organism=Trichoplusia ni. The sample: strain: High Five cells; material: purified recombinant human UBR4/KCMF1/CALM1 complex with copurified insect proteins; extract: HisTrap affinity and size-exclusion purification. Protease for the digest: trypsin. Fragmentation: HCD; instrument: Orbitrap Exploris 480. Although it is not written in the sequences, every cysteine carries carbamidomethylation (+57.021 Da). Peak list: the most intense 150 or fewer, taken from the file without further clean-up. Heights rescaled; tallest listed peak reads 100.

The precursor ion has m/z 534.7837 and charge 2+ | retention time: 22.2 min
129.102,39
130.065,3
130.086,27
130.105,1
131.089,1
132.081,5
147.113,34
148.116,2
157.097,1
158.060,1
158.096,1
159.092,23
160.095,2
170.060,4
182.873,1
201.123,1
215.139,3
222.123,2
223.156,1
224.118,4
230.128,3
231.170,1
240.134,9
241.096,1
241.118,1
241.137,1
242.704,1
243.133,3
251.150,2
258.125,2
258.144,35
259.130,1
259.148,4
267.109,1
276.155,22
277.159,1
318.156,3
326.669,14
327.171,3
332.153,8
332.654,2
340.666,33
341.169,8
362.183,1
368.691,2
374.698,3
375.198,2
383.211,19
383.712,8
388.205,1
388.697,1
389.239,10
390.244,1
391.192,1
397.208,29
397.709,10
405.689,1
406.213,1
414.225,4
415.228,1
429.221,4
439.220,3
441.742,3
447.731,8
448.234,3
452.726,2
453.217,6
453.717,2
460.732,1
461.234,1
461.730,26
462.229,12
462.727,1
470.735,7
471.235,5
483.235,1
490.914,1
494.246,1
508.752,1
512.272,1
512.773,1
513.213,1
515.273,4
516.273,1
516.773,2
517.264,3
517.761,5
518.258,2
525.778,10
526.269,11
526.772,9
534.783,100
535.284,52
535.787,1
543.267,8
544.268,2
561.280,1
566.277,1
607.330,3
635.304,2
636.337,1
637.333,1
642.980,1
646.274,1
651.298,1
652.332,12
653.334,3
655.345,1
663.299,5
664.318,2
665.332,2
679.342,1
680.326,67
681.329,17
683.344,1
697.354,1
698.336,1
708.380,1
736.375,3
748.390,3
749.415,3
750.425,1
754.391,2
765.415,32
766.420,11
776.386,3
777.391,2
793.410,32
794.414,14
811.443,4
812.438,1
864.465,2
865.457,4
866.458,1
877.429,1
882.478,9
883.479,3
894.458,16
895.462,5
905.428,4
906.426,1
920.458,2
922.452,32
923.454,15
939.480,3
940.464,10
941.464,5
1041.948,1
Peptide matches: {"WAREHLEK": "99%"}
Mods: none; Precursor mass error: +1.5 ppm; Intensity explained: 81%; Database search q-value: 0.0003; Stretches of unproven order: none
Annotated peaks: y1-H2O 129.10 | y1-NH3 130.09 | y1-H2O M+1 130.11 | y1-NH3 M+1 131.09 | y1 147.11 | y1 M+1 148.12 | imm. W 159.09 | imm. W M+1 160.10 | internal LE-CO 215.14 | internal HL-CO 223.16 | a2 230.13 | internal LE 243.13 | internal HL 251.15 | b2 258.13 | y2-H2O 258.14 | y2-H2O M+1 259.15 | internal EH 267.11 | y2 276.16 | y2 M+1 277.16 | b5-NH3++ 332.15 | b5-NH3++ M+1 332.65 | b5++ 340.67 | b5++ M+1 341.17 | b6-H2O++ 388.21 | b6-NH3++ 388.70 | y3 389.24 | y3 M+1 390.24 | b6++ 397.21 | b6++ M+1 397.71 | b3 414.23 | b3 M+1 415.23 | y7++ 441.74 | b7-H2O++ 452.73 | b7-NH3++ 453.22 | b7-NH3++ M+1 453.72 | b7++ 461.73 | b7++ M+1 462.23 | b7++ M+2 462.73 | internal AREH 494.25 | a4 515.27 | a4 M+1 516.27 | precursor-H2O++ 525.78 | precursor-NH3++ 526.27 | precursor-NH3++ M+1 526.77 | precursor++ 534.78 | precursor++ M+1 535.28 | precursor++ M+2 535.79 | b4 543.27 | b4 M+1 544.27 | a5 652.33 | a5 M+1 653.33 | y5 655.35 | b5-NH3 663.30 | b5 680.33 | b5 M+1 681.33 | a6 765.42 | a6 M+1 766.42 | b6-NH3 776.39 | b6-NH3 M+1 777.39 | b6 793.41 | b6 M+1 794.41 | y6 811.44 | y7-H2O 864.47 | y7-NH3 865.46 | y7-NH3 M+1 866.46 | y7 882.48 | y7 M+1 883.48 | a7 894.46 | a7 M+1 895.46 | b7-NH3 905.43 | b7-NH3 M+1 906.43 | b7 922.45 | b7 M+1 923.45